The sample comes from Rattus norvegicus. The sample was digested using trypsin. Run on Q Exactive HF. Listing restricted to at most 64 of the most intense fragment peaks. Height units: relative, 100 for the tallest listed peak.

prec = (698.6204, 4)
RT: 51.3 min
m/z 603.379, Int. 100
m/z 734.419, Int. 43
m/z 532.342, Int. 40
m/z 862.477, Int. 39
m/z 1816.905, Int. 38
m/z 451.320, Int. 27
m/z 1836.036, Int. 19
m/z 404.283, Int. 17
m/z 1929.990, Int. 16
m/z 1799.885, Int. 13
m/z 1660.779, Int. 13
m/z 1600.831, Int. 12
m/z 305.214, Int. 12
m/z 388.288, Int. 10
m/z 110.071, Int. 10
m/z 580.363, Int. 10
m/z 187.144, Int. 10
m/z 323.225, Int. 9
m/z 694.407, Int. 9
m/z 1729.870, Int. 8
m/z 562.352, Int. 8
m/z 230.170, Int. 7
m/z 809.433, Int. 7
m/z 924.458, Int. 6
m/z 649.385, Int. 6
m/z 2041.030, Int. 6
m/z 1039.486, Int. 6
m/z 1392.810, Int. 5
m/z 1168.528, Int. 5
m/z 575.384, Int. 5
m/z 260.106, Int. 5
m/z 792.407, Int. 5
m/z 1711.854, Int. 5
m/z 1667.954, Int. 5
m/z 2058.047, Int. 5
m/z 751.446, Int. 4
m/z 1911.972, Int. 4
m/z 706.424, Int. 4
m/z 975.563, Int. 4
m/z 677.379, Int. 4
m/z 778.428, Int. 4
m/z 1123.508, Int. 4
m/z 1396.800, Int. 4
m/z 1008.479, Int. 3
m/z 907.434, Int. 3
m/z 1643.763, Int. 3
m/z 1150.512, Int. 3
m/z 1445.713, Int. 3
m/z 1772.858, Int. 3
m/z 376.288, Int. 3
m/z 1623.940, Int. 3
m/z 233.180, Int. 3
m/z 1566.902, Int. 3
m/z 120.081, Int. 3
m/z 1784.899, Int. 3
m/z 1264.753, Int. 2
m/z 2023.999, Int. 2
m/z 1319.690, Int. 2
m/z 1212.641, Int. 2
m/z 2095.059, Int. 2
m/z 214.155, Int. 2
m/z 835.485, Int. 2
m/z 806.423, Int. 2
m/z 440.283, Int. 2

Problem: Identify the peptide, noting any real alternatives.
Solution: [TMTpro]-VQAMQISEK[TMTpro]EDDDNEK[TMTpro]
Confidence: 0.99

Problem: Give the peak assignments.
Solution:
y1	451.320
y2	580.363
y3	694.407
y4	809.433
y5	924.458
y6	1039.486
y7	1168.528
y8	1600.831
y9	1729.870
y10	1816.905
y11	1929.990
y12	2058.047
b1	404.283
b2	532.342
b3	603.379
b4	734.419
b5	862.477
b6	975.563
b9	1623.940
y2-18	562.352
y3-17	677.379
y4-17	792.407
y5-17	907.434
y7-18	1150.512
y9-18	1711.854
y10-17	1799.885
y11-18	1911.972
y12-17	2041.030
a1	376.288
a3	575.384
a4	706.424
int. MQ	260.106
int. SEK[TMTpro]	649.385
int. SEK[TMTpro]E	778.428
int. EK[TMTpro]ED	806.423
cleaved tag	305.214